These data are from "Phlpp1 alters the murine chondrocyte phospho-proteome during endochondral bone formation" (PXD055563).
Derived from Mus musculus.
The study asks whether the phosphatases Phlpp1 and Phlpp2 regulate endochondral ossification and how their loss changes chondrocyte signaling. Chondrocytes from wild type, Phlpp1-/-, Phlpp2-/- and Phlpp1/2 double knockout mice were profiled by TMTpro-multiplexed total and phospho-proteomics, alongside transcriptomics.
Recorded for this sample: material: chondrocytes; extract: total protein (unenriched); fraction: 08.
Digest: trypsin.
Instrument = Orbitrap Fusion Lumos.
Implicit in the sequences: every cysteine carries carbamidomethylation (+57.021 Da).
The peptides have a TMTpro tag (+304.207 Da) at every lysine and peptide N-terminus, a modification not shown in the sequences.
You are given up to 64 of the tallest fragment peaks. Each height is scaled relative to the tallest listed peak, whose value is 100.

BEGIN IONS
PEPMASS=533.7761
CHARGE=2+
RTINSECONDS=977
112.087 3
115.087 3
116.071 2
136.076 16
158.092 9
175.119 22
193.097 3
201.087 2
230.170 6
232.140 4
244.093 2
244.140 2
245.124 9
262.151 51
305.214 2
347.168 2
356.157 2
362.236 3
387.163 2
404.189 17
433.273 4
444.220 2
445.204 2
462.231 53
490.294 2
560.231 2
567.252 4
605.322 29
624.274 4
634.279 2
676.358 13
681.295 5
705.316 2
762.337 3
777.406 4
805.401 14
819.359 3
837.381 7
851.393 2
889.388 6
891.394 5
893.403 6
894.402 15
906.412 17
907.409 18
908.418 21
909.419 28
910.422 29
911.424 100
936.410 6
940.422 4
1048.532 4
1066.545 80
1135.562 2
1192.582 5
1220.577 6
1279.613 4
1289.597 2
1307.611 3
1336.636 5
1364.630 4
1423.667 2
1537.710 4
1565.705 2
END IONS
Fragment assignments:
175.12 y1
262.15 y2
462.23 y4
634.28 y6
705.32 y7
362.24 b1
433.27 b2
490.29 b3
605.32 b4
676.36 b5
805.40 b6
158.09 y1-NH3
244.14 y2-H2O
245.12 y2-NH3
444.22 y4-H2O
445.20 y4-NH3
560.23 y5-NH3
777.41 a6
1066.55 p
244.09 internal AGD
112.09 imm. R-NH3
305.21 tag ion
Leading candidate: GAGDAESR
Match probability: 99%
Other candidates: -
Chemical formula: C36[13C]7H72N12[15N]2O17; Calculated mass: 1065.5375 Da; Error: +0.1 ppm; Intensity explained: 45%; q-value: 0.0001; Protein match: 14-3-3 protein sigma (Sfn, O70456); Position in protein: 110-117; Order taken from the database: none